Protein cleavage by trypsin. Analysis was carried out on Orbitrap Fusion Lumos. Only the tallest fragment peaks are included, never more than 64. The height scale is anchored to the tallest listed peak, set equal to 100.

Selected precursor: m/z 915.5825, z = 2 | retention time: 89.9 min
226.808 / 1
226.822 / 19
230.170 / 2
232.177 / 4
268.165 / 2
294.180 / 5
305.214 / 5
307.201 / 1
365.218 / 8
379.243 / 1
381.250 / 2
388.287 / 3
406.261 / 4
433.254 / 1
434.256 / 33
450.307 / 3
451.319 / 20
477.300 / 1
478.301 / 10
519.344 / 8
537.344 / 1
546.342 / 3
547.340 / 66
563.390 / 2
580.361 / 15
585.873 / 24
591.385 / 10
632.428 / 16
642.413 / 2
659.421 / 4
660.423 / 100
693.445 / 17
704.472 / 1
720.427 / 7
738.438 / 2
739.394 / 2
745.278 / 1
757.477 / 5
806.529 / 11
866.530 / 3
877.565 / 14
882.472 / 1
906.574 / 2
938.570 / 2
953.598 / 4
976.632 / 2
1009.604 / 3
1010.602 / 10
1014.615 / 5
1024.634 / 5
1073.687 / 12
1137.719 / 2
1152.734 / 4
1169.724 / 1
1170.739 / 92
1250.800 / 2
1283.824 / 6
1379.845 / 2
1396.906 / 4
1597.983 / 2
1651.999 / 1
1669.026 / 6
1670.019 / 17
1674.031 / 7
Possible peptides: {"[TMTpro]-ELLPPVALLEK[TMTpro]": 0.99}
PTMs: a TMTpro tag on the N-terminus and a TMTpro tag on K11
Monoisotopic mass: 1829.1523 Da
Error: -1.0 ppm
Matched intensity: 81%
Bond coverage: 10 of 10
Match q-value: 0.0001
Observed mass: 1829.150 Da
Fragment assignments: {"int. PVA": 268.17, "int. PPV": 294.18, "cleaved tag": 305.21, "int. PPVA": 365.22, "int. PVAL": 381.25, "a1+": 406.26, "b1+": 434.26, "y1+": 451.32, "int. PPVAL": 478.30, "a2+": 519.34, "y7++": 537.34, "b2+": 547.34, "y2+": 580.36, "y8++": 585.87, "int. PPVALL": 591.39, "a3+": 632.43, "y9++": 642.41, "b3+": 660.42, "y3+": 693.45, "b4+": 757.48, "y4+": 806.53, "y5+": 877.57, "p-H2O++": 906.57, "b6+": 953.60, "y6+": 976.63, "b7+": 1024.63, "y7+": 1073.69, "b8+": 1137.72, "y8-H2O+": 1152.73, "y8+": 1170.74, "b9+": 1250.80, "y9+": 1283.82, "b10+": 1379.85, "y10+": 1396.91}